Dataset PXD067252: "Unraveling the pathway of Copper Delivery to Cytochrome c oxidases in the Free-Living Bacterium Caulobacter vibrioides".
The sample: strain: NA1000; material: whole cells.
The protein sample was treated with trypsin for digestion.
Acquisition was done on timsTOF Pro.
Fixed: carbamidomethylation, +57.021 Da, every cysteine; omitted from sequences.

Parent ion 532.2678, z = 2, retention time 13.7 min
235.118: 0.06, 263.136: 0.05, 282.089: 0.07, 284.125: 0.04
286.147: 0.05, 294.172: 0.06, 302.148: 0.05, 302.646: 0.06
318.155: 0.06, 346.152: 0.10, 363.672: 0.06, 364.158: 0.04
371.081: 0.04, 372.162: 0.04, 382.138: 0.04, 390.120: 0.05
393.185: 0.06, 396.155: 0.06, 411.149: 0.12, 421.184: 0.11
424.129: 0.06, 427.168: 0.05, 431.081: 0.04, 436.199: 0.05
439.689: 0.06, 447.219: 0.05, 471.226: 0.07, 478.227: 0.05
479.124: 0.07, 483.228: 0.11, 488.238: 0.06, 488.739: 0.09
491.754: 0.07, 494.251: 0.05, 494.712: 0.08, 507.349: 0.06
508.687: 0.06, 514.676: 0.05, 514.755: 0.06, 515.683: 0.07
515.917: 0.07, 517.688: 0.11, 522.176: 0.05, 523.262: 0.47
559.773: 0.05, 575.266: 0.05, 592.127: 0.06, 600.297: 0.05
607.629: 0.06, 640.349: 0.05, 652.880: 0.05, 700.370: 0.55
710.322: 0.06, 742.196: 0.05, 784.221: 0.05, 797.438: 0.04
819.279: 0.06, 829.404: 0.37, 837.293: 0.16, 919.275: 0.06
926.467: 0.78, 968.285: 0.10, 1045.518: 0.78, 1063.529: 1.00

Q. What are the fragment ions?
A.
700.370 y7
829.404 y8 +E
926.467 y9 +P
235.118 b2 +HP
364.158 b3 +E
421.184 b4 +G
346.152 b3-H2O
436.199 b9-H2O++
393.185 a4
523.262 prec-H2O++
1063.529 prec
284.125 int PEG

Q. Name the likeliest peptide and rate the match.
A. HPEGPGSNIR
Est. probability: 0.99